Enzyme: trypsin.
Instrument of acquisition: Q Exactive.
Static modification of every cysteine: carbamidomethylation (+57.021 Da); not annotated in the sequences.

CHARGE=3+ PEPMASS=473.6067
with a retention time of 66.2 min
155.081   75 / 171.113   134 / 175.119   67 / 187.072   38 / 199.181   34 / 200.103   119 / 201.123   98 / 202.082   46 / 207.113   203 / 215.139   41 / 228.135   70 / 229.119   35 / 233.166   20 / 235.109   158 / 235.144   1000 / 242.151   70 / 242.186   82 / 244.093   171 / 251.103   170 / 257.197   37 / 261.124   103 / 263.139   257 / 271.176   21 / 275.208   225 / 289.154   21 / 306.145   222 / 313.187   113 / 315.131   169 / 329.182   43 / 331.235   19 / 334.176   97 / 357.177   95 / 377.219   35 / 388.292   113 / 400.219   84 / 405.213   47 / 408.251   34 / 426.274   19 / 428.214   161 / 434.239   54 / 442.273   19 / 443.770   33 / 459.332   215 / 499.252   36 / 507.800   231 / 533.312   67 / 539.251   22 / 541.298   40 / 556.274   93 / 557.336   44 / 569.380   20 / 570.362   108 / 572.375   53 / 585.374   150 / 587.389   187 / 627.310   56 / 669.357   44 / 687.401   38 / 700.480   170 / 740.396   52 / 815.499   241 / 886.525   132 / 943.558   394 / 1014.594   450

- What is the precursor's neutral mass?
  It comes to 1417.798 Da, via (m/z − 1.00728) × 3.

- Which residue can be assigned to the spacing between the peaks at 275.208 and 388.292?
  The residue mass of leucine or isoleucine (L/I) is 113.084, which matches the gap of 113.084.

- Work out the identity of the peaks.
  275.208	y2
388.292	y3
459.332	y4
587.389	y5
815.499	y7
408.251	y7²⁺
443.770	y8²⁺
943.558	y9
1014.594	y10
507.800	y10²⁺
557.336	y11²⁺
306.145	b3
405.213	b4
257.197	y2-H2O
570.362	y5-NH3
377.219	a4
200.103	int. AGA
228.135	int. VAG
244.093	int. GAD
313.187	int. LQA
315.131	int. AGAD
334.176	int. AYV
357.177	int. DLQ
426.274	int. LQAL
428.214	int. ADLQ

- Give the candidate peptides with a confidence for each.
  - AAYVAGADLQALKK - 99%

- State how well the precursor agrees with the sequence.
  The m/z calculates to 473.6049, so the error is +3.8 ppm.

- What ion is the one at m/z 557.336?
  mz=557.336; ion=y11²⁺; description=the last 11 residues (VAGADLQALKK), charge 2+

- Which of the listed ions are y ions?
  y2, y3, y4, y5, y7, y8, y9, y10 and y11.

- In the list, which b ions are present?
  b3 and b4.